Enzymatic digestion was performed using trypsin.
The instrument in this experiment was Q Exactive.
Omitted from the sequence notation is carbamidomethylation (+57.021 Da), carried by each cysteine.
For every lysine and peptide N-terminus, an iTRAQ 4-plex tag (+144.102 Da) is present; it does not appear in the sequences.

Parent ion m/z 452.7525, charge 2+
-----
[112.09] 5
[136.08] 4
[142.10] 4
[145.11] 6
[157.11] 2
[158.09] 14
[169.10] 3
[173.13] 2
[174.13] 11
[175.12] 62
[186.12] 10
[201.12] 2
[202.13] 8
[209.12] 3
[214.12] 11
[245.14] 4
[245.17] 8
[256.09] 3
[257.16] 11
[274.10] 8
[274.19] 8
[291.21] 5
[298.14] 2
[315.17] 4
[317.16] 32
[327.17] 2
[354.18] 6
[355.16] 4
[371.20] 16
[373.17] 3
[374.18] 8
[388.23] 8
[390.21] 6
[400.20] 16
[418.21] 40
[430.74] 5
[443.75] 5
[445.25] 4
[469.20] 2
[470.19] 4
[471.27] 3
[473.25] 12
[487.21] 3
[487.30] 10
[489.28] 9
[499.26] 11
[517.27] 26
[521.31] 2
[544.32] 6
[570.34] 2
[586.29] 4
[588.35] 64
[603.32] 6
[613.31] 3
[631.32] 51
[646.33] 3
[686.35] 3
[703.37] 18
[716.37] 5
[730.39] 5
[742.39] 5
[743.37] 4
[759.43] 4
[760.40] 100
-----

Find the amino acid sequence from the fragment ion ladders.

The precursor appears at m/z 452.7525 with charge 2+; its neutral mass is 903.490 Da.

From the C-terminus, the y series, with water plus one proton (19.018) as its origin:
y1 175.12: +156.10 = R
y2 274.19: +99.07 = V
y3 388.23: +114.04 = N
y4 487.30: +99.07 = V
y5 588.35: +101.05 = T
y6 703.37: +115.02 = D
What is left from the last y ion to MH+: 201.13 = G with the terminal +144.10

b ions, from the N-terminus, starting at a proton (1.007):
b1 202.13: +201.12 = G with the terminal +144.10
b2 317.16: +115.03 = D
b3 418.21: +101.05 = T
b4 517.27: +99.06 = V
b5 631.32: +114.05 = N
b6 730.39: +99.07 = V
MH+ - H2O - last b ion: 156.10 = R

The match is GDTVNVR (calculated mass 903.490 Da).

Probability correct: 0.99
Fragment assignments:
* 112.09 = Imm-R-NH3
* 145.11 = tag ion
* 157.11 = y1-H2O
* 158.09 = y1-NH3
* 173.13 = internal TV-CO
* 174.13 = a1
* 175.12 = y1
* 186.12 = internal VN-CO
* 201.12 = internal TV
* 202.13 = b1
* 214.12 = internal VN
* 257.16 = y2-NH3
* 274.19 = y2
* 315.17 = internal TVN
* 317.16 = b2
* 371.20 = y3-NH3
* 388.23 = y3
* 390.21 = a3
* 400.20 = b3-H2O
* 418.21 = b3
* 443.75 = precursor-H2O(2+)
* 487.30 = y4
* 489.28 = a4
* 499.26 = b4-H2O
* 517.27 = b4
* 570.34 = y5-H2O
* 588.35 = y5
* 603.32 = a5
* 613.31 = b5-H2O
* 631.32 = b5
* 686.35 = y6-NH3
* 703.37 = y6
* 730.39 = b6